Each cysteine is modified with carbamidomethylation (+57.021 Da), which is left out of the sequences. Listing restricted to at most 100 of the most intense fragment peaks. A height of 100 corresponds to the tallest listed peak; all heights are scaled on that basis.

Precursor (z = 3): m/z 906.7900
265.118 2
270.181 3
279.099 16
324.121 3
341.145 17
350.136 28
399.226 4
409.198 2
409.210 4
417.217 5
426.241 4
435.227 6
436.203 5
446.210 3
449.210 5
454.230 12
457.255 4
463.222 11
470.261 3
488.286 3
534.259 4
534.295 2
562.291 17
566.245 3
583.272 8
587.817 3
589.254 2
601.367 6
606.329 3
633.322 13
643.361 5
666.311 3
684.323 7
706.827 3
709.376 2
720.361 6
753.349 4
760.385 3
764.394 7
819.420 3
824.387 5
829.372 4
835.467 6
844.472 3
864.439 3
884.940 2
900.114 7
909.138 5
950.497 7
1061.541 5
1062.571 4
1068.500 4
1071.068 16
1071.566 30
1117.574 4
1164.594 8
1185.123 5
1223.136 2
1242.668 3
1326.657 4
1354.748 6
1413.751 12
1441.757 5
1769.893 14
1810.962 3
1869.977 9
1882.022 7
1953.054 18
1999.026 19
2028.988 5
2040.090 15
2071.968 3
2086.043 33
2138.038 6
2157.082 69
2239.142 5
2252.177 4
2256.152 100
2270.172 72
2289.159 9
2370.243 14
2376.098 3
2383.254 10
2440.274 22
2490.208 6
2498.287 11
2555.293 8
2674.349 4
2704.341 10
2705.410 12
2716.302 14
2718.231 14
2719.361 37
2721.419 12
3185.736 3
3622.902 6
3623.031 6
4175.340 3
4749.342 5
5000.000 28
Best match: YDAIIASEVVEHINDVDSFIGNIGK
Estimated confidence: good, 90%
Modified residues: none | Formula: C121H188N30O41 | Monoisotopic mass: 2717.3548 Da | Precursor error: -2.4 ppm | Matched intensity: 23% | Cleavages seen: 10 of 24 | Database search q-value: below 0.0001 | Measured neutral mass: 2717.348 Da
Annotated peaks: y21 (2256.152), b3 (350.136), y23 (2440.274), b2 (279.099), b4 (463.222), y24 (2555.293), y11 (1164.594), y9 (950.497), a4 (435.227), y8 (835.467), y6 (601.367), y21-NH3 (2239.142), y22++ (1185.123), b10 (1061.541), y5 (488.286), b16++ (884.940)

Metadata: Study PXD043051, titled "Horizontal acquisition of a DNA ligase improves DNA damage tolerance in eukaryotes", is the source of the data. Source organism: Adineta vaga. Sample conditions: material: whole animal soluble protein extract. Proteins were cut into peptides with trypsin. Mass spectrometer: timsTOF Pro.